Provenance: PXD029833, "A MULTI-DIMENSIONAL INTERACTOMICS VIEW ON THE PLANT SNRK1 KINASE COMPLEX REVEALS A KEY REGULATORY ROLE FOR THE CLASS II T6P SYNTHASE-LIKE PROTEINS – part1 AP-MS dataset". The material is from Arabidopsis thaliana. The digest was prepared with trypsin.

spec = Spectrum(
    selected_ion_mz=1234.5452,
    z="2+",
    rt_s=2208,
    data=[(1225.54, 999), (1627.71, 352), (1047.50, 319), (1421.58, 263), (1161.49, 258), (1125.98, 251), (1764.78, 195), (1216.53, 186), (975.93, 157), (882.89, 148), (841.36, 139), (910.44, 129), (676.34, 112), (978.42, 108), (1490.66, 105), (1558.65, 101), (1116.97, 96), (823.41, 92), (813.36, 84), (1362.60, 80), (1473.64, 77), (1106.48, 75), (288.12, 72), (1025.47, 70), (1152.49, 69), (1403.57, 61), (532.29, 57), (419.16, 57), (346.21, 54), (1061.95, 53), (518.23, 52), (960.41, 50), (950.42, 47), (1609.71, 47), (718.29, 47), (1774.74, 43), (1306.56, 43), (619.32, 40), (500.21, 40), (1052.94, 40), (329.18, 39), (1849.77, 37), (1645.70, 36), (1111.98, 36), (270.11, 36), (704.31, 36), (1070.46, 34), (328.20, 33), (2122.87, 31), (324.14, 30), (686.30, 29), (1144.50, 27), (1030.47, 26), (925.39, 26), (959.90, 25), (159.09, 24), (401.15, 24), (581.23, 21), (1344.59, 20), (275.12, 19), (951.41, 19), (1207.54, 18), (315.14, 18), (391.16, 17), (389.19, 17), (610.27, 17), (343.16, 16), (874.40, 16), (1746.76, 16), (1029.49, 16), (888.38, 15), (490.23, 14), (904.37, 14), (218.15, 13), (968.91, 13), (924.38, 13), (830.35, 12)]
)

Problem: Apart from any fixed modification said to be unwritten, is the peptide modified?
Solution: No, none.

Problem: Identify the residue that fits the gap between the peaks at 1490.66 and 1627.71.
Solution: Measured gap 137.05 versus residue mass 137.06: a match to histidine (H).

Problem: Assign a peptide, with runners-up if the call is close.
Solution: ESAMVWHHQEADHSFGSWQAK
Certainty: 0.99

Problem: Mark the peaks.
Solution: W immonium = 159.09, y2 = 218.15, b3-H2O = 270.11, int. HH = 275.12, b3 = 288.12, int. WQ = 315.14, int. WH = 324.14, y3-H2O = 328.20, y3-NH3 = 329.18, y3 = 346.21, int. SAMV = 389.19, a4 = 391.16, b4-H2O = 401.15, b4 = 419.16, a5 = 490.23, b5-H2O = 500.21, b5 = 518.23, y4 = 532.29, y5 = 619.32, y6 = 676.34, b6-H2O = 686.30, b6 = 704.31, a7 = 813.36, y7 = 823.41, b7 = 841.36, y15++ = 882.89, y8 = 910.44, b16++ = 925.39, a8 = 950.42, b17-H2O++ = 959.90, b8-H2O = 960.41, b17++ = 968.91, y16++ = 975.93, b8 = 978.42, y17++ = 1025.47, y9-H2O = 1029.49, y9-NH3 = 1030.47, y9 = 1047.50, b18-H2O++ = 1052.94, b18++ = 1061.95, b9 = 1106.48, b19-H2O++ = 1116.97, b19++ = 1125.98, b20-H2O++ = 1152.49, b20++ = 1161.49, y11-NH3 = 1216.53, prec-H2O++ = 1225.54, b11 = 1306.56, y12-H2O = 1344.59, y12 = 1362.60, b12-H2O = 1403.57, b12 = 1421.58, y13-NH3 = 1473.64, y13 = 1490.66, b13 = 1558.65, y14-H2O = 1609.71, y14 = 1627.71, b14 = 1645.70, y15-H2O = 1746.76, y15 = 1764.78, b15-H2O = 1774.74, b16 = 1849.77, b18 = 2122.87